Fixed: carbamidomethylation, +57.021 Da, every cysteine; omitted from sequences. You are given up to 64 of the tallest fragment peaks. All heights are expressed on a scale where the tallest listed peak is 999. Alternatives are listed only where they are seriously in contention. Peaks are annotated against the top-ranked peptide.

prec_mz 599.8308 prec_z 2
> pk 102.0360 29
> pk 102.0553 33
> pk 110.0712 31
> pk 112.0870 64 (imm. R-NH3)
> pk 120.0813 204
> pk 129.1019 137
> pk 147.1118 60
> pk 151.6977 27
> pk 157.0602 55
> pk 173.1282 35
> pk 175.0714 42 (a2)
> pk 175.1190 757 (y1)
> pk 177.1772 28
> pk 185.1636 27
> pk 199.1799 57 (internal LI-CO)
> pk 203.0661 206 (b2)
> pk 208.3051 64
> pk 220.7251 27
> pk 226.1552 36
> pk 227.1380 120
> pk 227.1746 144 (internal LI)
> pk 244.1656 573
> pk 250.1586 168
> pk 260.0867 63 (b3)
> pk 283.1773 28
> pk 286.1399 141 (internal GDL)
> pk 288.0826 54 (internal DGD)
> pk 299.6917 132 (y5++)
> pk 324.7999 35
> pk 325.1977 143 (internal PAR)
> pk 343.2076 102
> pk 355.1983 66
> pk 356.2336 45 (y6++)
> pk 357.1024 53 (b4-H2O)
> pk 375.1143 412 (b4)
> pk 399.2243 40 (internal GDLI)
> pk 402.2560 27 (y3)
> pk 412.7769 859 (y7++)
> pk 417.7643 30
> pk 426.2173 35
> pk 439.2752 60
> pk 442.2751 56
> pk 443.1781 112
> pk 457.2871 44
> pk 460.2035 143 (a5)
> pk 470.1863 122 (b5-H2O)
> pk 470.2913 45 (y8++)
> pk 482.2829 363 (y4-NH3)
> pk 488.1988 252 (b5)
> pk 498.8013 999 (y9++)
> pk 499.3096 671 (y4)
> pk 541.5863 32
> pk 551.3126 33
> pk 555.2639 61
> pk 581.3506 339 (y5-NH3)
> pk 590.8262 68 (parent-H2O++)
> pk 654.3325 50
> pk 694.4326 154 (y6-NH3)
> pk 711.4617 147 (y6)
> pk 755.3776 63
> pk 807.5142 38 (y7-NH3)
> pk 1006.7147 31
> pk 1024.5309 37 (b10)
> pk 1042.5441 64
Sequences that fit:
- SDGDLIVPARR, probability 99%
Modifications: none
Elemental formula: C50H87N17O17
Monoisotopic mass: 1197.6466 Da
Error: +0.4 ppm
Intensity explained: 72%
Bond coverage: 8 of 10
Protein match: Methylmalonic aciduria type A protein, mitochondrial (MMAA, Q8IVH4)
Location: 291-301

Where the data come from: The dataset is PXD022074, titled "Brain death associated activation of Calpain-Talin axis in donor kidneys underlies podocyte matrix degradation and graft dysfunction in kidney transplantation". The sample is from Homo sapiens. The sample: run type: fraction series; material: kidney cortex biopsy, pooled; fraction: gel slice 16. The digesting enzyme was trypsin. The experiment used Q Exactive HF as its mass spectrometer.